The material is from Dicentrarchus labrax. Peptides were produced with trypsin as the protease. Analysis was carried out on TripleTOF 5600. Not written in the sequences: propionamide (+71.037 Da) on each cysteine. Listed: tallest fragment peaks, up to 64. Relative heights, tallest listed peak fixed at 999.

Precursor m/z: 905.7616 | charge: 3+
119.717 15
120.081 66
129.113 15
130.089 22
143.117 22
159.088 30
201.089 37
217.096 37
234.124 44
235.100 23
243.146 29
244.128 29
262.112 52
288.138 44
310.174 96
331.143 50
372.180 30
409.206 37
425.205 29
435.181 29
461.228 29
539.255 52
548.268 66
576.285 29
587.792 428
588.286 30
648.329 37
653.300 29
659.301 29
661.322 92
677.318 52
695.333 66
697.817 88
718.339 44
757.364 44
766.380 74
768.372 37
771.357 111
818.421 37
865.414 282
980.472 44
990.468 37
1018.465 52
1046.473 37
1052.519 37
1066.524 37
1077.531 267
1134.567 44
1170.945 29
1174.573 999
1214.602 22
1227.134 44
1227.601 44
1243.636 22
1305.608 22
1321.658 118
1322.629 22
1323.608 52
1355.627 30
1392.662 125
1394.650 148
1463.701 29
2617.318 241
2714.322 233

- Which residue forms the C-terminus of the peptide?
  K (lysine).

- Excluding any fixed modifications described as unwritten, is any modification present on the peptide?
  Yes. To be listed: oxidation on M9.

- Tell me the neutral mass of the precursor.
  2714.263 Da, where the mass equals 3 times (m/z − 1.00728).

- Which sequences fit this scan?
  1) FSAEEIKNM(ox)WAAFPPDVAGNVDYK	98%

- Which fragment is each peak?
  - 310.174: y2
- 425.205: y3
- 695.333: y6
- 766.380: y7
- 980.472: y9
- 1077.531: y10
- 539.255: y10^2+
- 1174.573: y11
- 587.792: y11^2+
- 1321.658: y12
- 661.322: y12^2+
- 1392.662: y13
- 1463.701: y14
- 435.181: b4
- 677.318: b6
- 1323.608: b11
- 1394.650: b12
- 697.817: b12^2+
- 771.357: b13^2+
- 217.096: b2-H2O
- 288.138: b3-H2O
- 659.301: b6-H2O
- 1305.608: b11-H2O
- 653.300: b11-H2O^2+
- 201.089: AE internal
- 243.146: KN internal
- 409.206: PPDV internal
- 120.081: imm. F

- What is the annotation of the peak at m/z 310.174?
  You are looking at y2 at m/z 310.174, which corresponds to the last 2 residues (YK), charge 1+.

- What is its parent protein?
  Myosin light chain, phosphorylatable, fast skeletal muscle a (A0A8C4ETU2), residues 155 to 178; number of other genes with the same peptide: 1.

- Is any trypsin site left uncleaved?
  1: after K7.